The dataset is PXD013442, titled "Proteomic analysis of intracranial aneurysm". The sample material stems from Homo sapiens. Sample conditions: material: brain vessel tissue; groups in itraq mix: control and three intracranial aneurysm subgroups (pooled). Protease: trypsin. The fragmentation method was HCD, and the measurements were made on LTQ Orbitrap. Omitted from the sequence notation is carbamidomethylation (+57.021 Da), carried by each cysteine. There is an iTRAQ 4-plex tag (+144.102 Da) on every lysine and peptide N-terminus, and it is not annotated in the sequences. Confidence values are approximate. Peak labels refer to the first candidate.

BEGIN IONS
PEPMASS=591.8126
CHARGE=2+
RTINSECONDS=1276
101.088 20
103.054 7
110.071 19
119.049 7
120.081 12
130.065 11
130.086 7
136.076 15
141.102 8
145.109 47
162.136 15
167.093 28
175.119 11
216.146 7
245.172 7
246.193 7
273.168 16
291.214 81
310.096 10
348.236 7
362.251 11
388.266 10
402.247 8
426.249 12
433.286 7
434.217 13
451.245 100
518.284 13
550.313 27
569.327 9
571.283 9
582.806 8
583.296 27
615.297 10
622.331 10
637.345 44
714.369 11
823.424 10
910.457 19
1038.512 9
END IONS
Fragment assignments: {"145.109": "tag ion", "245.172": "a1", "273.168": "b1", "291.214": "y1", "434.217": "y2-NH3", "451.245": "y2", "518.284": "a3", "550.313": "y3", "582.806": "p-H2O²⁺", "583.296": "p-NH3²⁺", "615.297": "b4-H2O", "637.345": "y4", "714.369": "b5-H2O", "823.424": "y5", "910.457": "y6"}
Likeliest peptide: QSWSVCK, secure
Modifications: only the fixed ones | Calculated monoisotopic mass: 1181.6107 Da | Mass error: -0.0 ppm | Explained intensity: 61% | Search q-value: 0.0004 | From protein: Apolipoprotein B-100 (APOB, P04114) | Neutral mass: 1181.611 Da